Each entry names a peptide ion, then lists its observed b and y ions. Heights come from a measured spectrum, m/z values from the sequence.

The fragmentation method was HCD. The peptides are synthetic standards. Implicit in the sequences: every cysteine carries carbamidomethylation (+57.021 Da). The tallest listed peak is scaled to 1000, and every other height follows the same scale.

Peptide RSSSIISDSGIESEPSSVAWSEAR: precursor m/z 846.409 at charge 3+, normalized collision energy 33
[175.119, 55] = y1+;
[244.140, 12] = b2+;
[246.156, 117] = y2+;
[322.690, 27] = b6++;
[366.206, 17] = b7++;
[375.199, 38] = y3+;
[418.204, 24] = b4+;
[462.231, 146] = y4+;
[467.235, 14] = b9++;
[495.746, 17] = b10++;
[496.743, 9] = y9++;
[531.289, 147] = b5+;
[545.270, 157] = y10++;
[552.288, 25] = b11++;
[616.810, 12] = b12++;
[644.373, 300] = b6+;
[648.310, 169] = y5+;
[719.347, 277] = y6+;
[731.405, 54] = b7+;
[818.416, 98] = y7+;
[846.432, 292] = b8+;
[905.448, 136] = y8+;
[933.464, 70] = b9+;
[990.485, 553] = b10+;
[992.480, 177] = y9+;
[1089.532, 1000] = y10+;
[1103.569, 162] = b11+;
[1218.575, 70] = y11+;
[1232.612, 103] = b12+;
[1305.607, 124] = y12+;
[1319.644, 38] = b13+;
[1434.650, 70] = y13+;
[1448.686, 185] = b14+

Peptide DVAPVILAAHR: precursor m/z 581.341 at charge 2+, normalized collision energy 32
[175.119, 647] = y1+;
[215.103, 602] = b2+;
[286.140, 97] = b3+;
[340.714, 48] = y6++;
[383.215, 125] = y3+;
[438.774, 725] = y8++;
[454.252, 396] = y4+;
[474.293, 217] = y9++;
[482.261, 50] = b5+;
[494.285, 51] = b10++;
[567.336, 542] = y5+;
[680.420, 736] = y6+;
[779.489, 261] = y7+;
[876.541, 1000] = y8+;
[947.578, 236] = y9+

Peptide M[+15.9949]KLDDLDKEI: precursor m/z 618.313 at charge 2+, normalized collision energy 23
[132.102, 22] = y1+;
[261.145, 99] = y2+;
[276.138, 150] = b2+;
[488.244, 71] = b8++;
[504.249, 119] = b4+;
[552.766, 1000] = b9++;
[617.350, 101] = y5+;
[619.276, 114] = b5+;
[732.360, 133] = b6+;
[732.377, 133] = y6+;
[847.387, 361] = b7+;
[847.404, 361] = y7+;
[960.488, 190] = y8+;
[975.482, 215] = b8+

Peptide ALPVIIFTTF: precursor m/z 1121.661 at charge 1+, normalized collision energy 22
[282.181, 31] = b3+;
[368.182, 34] = y3+;
[381.250, 244] = b4+;
[494.334, 830] = b5+;
[515.250, 57] = y4+;
[607.418, 1000] = b6+;
[628.334, 163] = y5+;
[741.418, 141] = y6+;
[754.486, 813] = b7+;
[855.534, 705] = b8+;
[937.539, 396] = y8+;
[956.582, 333] = b9+